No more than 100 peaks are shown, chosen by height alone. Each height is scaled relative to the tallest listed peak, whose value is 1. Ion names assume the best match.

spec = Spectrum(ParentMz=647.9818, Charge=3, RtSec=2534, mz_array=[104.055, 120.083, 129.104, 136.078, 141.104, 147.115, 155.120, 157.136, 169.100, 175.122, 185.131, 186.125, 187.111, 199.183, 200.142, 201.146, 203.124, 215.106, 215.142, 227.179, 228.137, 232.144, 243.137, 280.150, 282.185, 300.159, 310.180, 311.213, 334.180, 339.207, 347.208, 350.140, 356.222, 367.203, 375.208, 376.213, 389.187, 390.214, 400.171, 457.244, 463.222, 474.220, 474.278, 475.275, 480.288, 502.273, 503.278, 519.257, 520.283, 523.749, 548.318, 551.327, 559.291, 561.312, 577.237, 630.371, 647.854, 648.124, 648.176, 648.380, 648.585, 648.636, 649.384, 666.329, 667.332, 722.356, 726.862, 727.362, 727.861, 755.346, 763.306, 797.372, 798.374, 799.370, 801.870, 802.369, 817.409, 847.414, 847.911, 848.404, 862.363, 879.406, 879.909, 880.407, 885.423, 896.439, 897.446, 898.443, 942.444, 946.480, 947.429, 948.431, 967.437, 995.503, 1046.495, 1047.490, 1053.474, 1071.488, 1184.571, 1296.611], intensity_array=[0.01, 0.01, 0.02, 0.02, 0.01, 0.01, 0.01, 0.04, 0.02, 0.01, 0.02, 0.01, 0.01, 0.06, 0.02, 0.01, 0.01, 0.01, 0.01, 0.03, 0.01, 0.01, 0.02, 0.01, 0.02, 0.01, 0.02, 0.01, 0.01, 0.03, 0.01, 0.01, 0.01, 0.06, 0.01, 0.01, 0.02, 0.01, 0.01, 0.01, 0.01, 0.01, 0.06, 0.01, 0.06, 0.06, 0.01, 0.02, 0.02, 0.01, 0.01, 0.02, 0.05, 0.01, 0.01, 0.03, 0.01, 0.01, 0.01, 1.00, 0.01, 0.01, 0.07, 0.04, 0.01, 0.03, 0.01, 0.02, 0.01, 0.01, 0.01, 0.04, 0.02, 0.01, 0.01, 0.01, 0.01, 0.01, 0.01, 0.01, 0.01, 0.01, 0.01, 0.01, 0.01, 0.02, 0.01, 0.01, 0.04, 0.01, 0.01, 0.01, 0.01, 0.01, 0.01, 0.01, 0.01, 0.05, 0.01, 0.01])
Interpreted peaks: 175.122 y(1) +R, 390.214 y(3) +NT, 519.257 y(4) +E, 666.329 y(5) +F, 797.372 y(6) +M, 896.439 y(7) +V, 995.503 y(8) +V, 1296.611 y(11) +DGE, 879.406 y(15) 2+, 185.131 b(2) +AI, 947.429 b(9), 474.220 b(9) 2+, 1046.495 b(10) +V, 523.749 b(10) 2+, 157.136 a(2), 300.159 IAD internal, 104.055 M immonium, 120.083 F immonium, 667.332 y(5) 13C, 798.374 y(6) 13C, 879.909 y(15) 2+ 13C, 880.407 y(15) 2+ 13C2, 897.446 y(7) 13C, 898.443 y(7) 13C2, 948.431 b(9) 13C, 1047.490 b(10) 13C
Best candidate: AIADM[+15.9949]KDGEVVMFENTR - high
Mods: oxidation on M5
Formula: C81H132N22O29S2
Calculated mass: 1940.8972 Da
Backbone bonds with an ion: 9 of 16
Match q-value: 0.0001
Protein: Phosphoglycerate kinase (pgk, A0A5F0N648)
Protein's organism: Carnobacterium divergens
Measured neutral mass: 1940.924 Da
Residues whose order the peaks leave open: A1-I2, A3-K6, D7-E9, N15-T16

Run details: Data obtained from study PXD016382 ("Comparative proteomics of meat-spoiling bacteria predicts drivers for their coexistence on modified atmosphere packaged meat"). Digestion was done with trypsin. Note that the data were acquired on Q Exactive HF-X with HCD fragmentation.